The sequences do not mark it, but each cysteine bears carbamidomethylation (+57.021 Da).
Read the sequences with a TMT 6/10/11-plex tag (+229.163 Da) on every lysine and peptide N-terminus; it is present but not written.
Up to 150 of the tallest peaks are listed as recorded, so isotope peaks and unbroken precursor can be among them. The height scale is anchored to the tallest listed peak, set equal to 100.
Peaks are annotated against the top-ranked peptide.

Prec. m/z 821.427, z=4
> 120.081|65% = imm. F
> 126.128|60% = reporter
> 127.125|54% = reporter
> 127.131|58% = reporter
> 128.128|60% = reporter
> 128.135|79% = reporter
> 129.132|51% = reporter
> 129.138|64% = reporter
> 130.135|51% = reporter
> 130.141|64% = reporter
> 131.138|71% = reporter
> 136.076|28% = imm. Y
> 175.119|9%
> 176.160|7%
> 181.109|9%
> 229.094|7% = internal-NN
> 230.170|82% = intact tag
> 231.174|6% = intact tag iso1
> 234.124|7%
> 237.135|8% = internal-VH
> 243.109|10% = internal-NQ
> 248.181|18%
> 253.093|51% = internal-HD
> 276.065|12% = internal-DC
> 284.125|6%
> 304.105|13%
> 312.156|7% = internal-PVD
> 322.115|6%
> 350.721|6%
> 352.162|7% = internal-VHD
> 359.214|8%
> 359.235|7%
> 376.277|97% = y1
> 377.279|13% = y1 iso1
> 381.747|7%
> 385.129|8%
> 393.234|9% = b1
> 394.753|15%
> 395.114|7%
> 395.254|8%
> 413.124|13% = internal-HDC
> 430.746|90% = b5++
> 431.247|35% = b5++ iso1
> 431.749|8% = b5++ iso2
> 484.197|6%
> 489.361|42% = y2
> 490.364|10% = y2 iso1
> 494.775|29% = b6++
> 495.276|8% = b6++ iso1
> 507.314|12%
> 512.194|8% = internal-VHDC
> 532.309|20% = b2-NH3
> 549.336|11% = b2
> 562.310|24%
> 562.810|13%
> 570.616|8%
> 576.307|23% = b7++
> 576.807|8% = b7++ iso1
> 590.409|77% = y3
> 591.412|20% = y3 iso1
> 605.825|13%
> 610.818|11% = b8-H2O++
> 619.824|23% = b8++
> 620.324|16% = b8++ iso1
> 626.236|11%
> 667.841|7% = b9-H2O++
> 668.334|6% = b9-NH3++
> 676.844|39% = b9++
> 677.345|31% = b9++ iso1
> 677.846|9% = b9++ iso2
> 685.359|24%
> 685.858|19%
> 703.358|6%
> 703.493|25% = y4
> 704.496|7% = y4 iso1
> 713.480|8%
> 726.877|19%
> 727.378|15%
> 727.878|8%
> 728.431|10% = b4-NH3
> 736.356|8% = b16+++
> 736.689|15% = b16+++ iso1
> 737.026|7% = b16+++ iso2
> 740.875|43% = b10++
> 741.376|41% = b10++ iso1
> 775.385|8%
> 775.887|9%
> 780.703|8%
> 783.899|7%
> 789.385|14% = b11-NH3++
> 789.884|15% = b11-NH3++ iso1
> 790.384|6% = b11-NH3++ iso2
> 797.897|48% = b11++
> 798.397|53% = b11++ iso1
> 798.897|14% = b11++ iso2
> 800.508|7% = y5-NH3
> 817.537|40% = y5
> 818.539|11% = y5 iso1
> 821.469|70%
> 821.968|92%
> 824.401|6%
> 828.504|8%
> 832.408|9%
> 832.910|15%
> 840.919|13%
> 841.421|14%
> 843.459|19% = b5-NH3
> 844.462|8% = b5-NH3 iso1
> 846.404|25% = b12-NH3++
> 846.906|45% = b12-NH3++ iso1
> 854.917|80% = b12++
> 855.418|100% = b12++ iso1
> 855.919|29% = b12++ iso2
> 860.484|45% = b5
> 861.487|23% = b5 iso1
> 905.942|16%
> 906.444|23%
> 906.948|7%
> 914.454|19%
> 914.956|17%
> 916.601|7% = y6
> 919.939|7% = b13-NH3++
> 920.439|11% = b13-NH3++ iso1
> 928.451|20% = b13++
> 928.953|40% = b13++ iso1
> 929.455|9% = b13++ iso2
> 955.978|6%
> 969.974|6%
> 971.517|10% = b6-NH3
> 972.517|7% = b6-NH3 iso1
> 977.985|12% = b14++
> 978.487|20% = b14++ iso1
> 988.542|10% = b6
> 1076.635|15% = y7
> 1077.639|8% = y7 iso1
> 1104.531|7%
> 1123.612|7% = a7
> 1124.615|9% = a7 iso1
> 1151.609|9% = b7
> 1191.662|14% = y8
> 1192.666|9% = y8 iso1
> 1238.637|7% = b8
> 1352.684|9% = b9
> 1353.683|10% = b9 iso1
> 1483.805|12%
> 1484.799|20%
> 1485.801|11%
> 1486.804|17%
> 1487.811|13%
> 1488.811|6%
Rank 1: YRPVDQYSNQNNFVHDCVNITIK
Estimated confidence: 0.99
Elemental formula: C139[13C]8H226N38[15N]2O43S | Calculated monoisotopic mass: 3281.6657 Da | Explained intensity: 77% | Cleavages seen: 20 of 22 | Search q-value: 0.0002 | Measured neutral mass: 3281.679 Da | Peptide ends: one end was not made by the enzyme

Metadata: Origin (species): Mus musculus. Experimental condition: material: spinal cord, Triton X-100 insoluble fraction; extract: 0.5% Triton X-100 insoluble fraction. Proteins were cut into peptides with trypsin. Instrument of acquisition: Orbitrap Fusion Lumos.